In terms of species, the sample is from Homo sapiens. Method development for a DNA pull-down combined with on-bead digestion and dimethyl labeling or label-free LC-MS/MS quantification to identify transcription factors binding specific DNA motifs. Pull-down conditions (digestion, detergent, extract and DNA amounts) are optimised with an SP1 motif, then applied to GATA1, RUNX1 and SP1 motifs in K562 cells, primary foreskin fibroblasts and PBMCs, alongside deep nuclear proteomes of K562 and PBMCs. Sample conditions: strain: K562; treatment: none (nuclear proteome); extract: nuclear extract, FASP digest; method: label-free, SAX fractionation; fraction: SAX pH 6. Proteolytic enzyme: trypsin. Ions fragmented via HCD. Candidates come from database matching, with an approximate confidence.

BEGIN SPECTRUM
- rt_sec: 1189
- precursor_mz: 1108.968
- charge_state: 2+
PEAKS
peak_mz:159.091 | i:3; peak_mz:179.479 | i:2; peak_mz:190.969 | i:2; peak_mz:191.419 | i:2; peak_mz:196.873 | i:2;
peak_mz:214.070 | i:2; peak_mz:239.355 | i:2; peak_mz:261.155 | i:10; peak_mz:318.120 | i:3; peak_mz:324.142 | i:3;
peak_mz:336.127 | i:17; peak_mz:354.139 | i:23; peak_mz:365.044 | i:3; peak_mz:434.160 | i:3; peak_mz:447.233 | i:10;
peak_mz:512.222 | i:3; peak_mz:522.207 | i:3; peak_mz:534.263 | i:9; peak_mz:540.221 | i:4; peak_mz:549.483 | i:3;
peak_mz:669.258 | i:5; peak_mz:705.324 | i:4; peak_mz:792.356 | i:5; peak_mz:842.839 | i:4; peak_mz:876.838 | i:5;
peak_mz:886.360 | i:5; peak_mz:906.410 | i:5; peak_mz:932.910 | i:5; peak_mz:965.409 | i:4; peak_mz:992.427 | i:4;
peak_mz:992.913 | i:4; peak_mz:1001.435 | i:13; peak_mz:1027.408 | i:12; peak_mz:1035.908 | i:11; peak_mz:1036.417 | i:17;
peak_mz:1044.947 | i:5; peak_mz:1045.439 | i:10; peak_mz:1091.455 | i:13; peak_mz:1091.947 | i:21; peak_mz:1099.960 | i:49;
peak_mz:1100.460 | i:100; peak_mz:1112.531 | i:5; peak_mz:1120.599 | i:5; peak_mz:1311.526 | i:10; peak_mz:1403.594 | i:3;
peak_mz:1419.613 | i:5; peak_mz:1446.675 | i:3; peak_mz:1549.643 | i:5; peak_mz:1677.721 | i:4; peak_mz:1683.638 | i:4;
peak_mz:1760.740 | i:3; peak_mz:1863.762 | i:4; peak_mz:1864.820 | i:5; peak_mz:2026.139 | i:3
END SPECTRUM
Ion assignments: y2 = 261.155, y3 = 447.233, y4 = 534.263, y6 = 705.324, y7 = 792.356, y8 = 906.410, y12 = 1419.613, y14 = 1677.721, y15 = 1863.762, b3 = 354.139, b4 = 540.221, b5 = 669.258, b10 = 1311.526, b14 = 1683.638, b17^2 = 1035.908, y16-17^2 = 992.427, b3-18 = 336.127, b4-18 = 522.207, b15-18^2 = 876.838, b17-17^2 = 1027.408, a4 = 512.222, prec-18^2 = 1099.960, prec-17^2 = 1100.460, int. HW = 324.142, immonium W = 159.091, b17^2 isotope = 1036.417
Peptide matches:
1. ESHWEENRNENSGNSWNK | secure, 99%
Modified residues: none
Monoisotopic mass: 2215.9267 Da
Matched intensity: 70%
Bond coverage: 11 of 17
Protein match: Protein SCAF11 (SCAF11, Q99590)
Organism: Homo sapiens
Neutral mass: 2215.921 Da
Order not shown by the fragments: E1-H3, N7-E10, G13-N14